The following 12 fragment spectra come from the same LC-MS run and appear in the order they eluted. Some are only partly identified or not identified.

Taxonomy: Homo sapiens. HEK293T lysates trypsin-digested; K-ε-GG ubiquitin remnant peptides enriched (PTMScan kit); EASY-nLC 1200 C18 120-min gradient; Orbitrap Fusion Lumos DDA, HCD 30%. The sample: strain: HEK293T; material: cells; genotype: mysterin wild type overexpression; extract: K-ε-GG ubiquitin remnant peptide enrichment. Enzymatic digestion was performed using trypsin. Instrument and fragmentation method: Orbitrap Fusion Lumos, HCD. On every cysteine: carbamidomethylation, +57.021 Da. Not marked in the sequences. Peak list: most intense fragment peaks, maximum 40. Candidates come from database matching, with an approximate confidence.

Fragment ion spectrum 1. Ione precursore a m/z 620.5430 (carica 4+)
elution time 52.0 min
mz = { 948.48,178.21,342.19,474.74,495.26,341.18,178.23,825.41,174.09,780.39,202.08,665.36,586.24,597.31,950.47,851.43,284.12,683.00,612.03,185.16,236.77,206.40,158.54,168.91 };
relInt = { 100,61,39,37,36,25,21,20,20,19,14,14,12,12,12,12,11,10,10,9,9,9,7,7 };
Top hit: NSSYVHGGLDSN[Deamidated]GK[GG]PADAVYGQK
Probability correct: 90%
Mass error: +0.7 ppm; Backbone bonds with an ion: 6 of 22; Protein match: Ras GTPase-activating protein-binding protein 1 (G3BP1, Q13283); Order not shown by the fragments: N1-S2, S3-K14, A18-V19, Y20-K23
Peak labels:
mz,ion
174.09,a2
202.08,b2
284.12,internal PAD
474.74,y9^2+
495.26,y4
665.36,y6
780.39,y7
851.43,y8
948.48,y9

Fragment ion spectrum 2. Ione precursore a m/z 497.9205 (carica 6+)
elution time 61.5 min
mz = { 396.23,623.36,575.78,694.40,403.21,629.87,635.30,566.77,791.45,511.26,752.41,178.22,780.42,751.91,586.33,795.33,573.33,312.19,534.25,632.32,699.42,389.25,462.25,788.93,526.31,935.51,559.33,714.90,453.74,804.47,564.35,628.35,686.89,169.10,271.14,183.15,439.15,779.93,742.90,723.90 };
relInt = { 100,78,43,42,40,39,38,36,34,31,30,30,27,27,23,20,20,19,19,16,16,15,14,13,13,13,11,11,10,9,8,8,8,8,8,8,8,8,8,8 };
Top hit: MPLK[GG]TLHPLLEDGCIEDDPAPHKK[GG]
Probability correct: 15%
Could also be: MPLK[GG]TLHPLLEDGCIEDDPAPHK[GG]K, 15%
The peaks do not settle the modification site.
Peak labels under the best match:
mz,ion
169.10,internal PA
312.19,y4^2+
389.25,y2
396.23,y6^2+
403.21,internal PAPH
453.74,y7^2+
511.26,y8^2+
526.31,y3
566.77,y9-H2O^2+
573.33,b9^2+
575.78,y9^2+
623.36,y4
629.87,b10^2+
632.32,y10^2+
694.40,y5
742.90,b12-H2O^2+
751.91,b12^2+
752.41,b12^2+ M+1
780.42,b13^2+
791.45,y6
804.47,internal PLK[GG]TLH
935.51,b7

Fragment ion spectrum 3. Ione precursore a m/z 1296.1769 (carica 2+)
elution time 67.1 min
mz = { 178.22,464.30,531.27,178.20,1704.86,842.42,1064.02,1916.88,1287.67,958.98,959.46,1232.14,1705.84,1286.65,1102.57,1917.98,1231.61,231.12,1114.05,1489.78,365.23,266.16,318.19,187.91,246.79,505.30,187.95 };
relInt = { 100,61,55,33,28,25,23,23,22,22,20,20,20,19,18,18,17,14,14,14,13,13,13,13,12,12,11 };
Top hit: KHVVPLPDGK[GG]STDFLPVDCPVR via the M+1 peak
Probability correct: 90%
Backbone bonds with an ion: 8 of 21; Protein match: E3 ubiquitin-protein ligase RNF213 (RNF213, Q63HN8); Order not shown by the fragments: P5-D8, G9-D13, F14-L15, P16-D18, C19-R22
Peak labels:
mz,ion
266.16,b2
365.23,b3
464.30,b4
531.27,y4
842.42,y7
1064.02,y18^2+
1102.57,y9
1231.61,y21^2+
1286.65,parent-H2O^2+
1704.86,y14

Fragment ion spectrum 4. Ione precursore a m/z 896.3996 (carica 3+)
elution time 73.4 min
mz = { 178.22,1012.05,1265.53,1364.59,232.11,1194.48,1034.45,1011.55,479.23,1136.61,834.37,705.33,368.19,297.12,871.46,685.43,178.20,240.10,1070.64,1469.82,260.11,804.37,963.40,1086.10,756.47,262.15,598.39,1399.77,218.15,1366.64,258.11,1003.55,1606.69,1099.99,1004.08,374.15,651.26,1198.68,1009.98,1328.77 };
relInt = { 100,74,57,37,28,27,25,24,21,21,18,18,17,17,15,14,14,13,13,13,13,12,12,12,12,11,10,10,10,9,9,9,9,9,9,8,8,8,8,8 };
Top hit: CVNNYQGMLK[GG]VACAEEWQESR via the M+1 peak
Probability correct: 99%
Backbone bonds with an ion: 12 of 20; Protein match: TIP41-like protein (TIPRL, O75663); Order not shown by the fragments: C1-V2, Q6-K10, W17-E19, S20-R21
Peak labels:
mz,ion
232.11,a2
260.11,b2
262.15,y2
374.15,b3
651.26,b5
705.33,y5
834.37,y6
963.40,y7
1034.45,y8
1099.99,y17^2+
1194.48,y9
1265.53,y10
1364.59,y11

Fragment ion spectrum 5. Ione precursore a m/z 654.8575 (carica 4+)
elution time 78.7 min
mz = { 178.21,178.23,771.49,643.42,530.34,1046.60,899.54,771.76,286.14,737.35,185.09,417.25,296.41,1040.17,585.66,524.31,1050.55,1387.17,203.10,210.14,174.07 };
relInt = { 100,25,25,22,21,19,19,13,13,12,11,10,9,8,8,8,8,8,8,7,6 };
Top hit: TTTPQQTK[GG]ITQDIFQQLLK[GG]R
Probability correct: 35%
Peak labels:
mz,ion
185.09,b2-H2O
203.10,b2
286.14,b3-H2O
417.25,y2
530.34,y3
643.42,y4
771.49,y5
771.76,y17^3+
899.54,y6
1046.60,y7

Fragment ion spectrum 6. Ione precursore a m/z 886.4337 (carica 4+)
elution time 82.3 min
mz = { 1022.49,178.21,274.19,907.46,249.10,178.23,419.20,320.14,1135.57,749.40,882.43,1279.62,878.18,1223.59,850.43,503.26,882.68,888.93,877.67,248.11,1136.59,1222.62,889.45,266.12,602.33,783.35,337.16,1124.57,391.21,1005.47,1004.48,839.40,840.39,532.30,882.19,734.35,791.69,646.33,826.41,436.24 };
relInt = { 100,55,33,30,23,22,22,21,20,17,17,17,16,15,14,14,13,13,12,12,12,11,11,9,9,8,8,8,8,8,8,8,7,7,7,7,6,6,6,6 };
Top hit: QHAVINYDASTDEHLVK[GG]DLGSLN[Deamidated]GTFVNDVR
Probability correct: 90%
Mass error: -0.5 ppm; Backbone bonds with an ion: 14 of 30; Protein match: Centrosomal protein of 170 kDa (CEP170, Q5SW79); Order not shown by the fragments: Q1-H2, I5-Y7, D8-L19, N28-D29, V30-R31
Peak labels:
mz,ion
248.11,b2-H2O
249.10,b2-NH3
266.12,b2
274.19,y2
320.14,b3-NH3
337.16,b3
419.20,b4-NH3
436.24,b4
503.26,y4
532.30,b5-NH3
602.33,y5
646.33,b6-NH3
749.40,y6
826.41,b7
850.43,y7
882.19,parent-NH3^4+
888.93,b16-NH3^2+
889.45,y8-H2O
907.46,y8
1004.48,y9-H2O
1005.47,y9-NH3
1022.49,y9
1135.57,y10
1222.62,y11
1279.62,y12

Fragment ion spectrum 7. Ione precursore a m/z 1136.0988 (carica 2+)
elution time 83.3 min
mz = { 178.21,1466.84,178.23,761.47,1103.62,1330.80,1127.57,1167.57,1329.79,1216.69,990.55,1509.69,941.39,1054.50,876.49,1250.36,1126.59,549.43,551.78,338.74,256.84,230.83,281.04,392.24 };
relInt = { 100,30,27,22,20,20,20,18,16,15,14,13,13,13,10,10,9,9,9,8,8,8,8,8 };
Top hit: MCGNVK[GG]HLIQVDFGVLAVR via the M+1 peak
Probability correct: 90%
Backbone bonds with an ion: 6 of 18; Protein match: E3 ubiquitin-protein ligase RNF213 (RNF213, Q63HN8); Order not shown by the fragments: M1-K6, Q10-V11, F13-R19
Peak labels:
mz,ion
761.47,y7
876.49,y8
941.39,b7
1054.50,b8
1103.62,y10
1126.59,parent-H2O^2+
1167.57,b9
1216.69,y11
1329.79,y12
1330.80,y12 M+1
1466.84,y13

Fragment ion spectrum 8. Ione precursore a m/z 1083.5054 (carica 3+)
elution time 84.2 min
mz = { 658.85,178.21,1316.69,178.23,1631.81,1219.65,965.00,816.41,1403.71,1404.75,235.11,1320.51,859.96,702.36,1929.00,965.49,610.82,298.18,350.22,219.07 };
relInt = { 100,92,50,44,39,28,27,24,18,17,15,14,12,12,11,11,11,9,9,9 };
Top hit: YAYFN[Deamidated]GCSSPTAPLSPMSPPGYK[GG]LVTGDR
Probability correct: 60%
Peak labels:
mz,ion
235.11,b2
298.18,internal PLS
658.85,y11^2+
702.36,y12^2+
816.41,y14^2+
965.00,y17^2+
1219.65,y10
1316.69,y11
1320.51,b12
1403.71,y12
1631.81,y14
1929.00,y17

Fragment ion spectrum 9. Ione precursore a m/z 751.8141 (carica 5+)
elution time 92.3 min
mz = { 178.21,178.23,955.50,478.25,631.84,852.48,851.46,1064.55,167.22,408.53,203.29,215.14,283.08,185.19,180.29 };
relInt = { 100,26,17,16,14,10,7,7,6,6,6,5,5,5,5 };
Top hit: K[GG]PVAGALDVSFNKFIPLSEPAPVPPIPNEQQLAR via the M+1 peak
Probability correct: 40%
Could also be: KPVAGALDVSFNK[GG]FIPLSEPAPVPPIPNEQQLAR via the M+1 peak, 20%
The peaks do not settle the modification site.
Peak labels under the best match:
mz,ion
478.25,y8^2+
631.84,y11^2+
851.46,b15^2+
852.48,y23^3+
955.50,y8

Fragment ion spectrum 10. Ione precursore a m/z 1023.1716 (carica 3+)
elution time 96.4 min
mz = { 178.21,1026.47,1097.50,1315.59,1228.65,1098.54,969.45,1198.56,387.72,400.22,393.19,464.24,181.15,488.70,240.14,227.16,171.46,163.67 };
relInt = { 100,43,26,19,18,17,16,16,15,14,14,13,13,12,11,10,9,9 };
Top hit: K[GG]EIEVDSSPSVLEILDTAGTEQFASMR via the M+1 peak
Probability correct: 60%
Peak labels:
mz,ion
393.19,y3
969.45,y8
1026.47,y9
1097.50,y10
1198.56,y11

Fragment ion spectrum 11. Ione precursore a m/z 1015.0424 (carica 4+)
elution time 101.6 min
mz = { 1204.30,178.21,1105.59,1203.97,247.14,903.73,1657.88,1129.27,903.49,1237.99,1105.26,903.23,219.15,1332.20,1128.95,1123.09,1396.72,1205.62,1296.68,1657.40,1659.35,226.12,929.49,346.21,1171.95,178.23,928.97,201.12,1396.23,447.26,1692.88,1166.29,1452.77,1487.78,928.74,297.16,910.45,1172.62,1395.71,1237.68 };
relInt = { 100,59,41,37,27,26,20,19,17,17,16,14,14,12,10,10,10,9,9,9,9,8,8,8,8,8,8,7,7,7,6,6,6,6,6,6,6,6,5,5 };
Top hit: VFVTPQAPLEAIQAYLAGHYRVPK[GG]QTLSAAAVFN[Deamidated]DR
Probability correct: 30%
Could also be: VFVTPQAPLEAIQAYLAGHYRVPK[GG]Q[Deamidated]TLSAAAVFNDR, 15%
Peak labels under the best match:
mz,ion
201.12,internal VT
219.15,a2
226.12,internal PQ
247.14,b2
297.16,internal PQA
346.21,b3
447.26,b4
928.74,y33^4+
1105.59,y29^3+
1123.09,y19^2+
1129.27,y30^3+
1171.95,y31^3+
1204.30,y32^3+
1237.99,y33^3+
1296.68,y22^2+
1332.20,y23^2+
1396.23,y24^2+
1452.77,y25^2+
1657.88,y29^2+

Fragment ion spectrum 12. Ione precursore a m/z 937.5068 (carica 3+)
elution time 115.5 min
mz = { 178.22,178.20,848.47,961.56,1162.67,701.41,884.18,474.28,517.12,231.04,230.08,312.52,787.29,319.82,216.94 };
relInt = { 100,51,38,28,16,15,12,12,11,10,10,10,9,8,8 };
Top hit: DNAPPEK[GG]EVIESLLSLLFVQK[GG]GR
Probability correct: 35%
Peak labels:
mz,ion
230.08,b2
474.28,y3
701.41,y5
848.47,y6
961.56,y7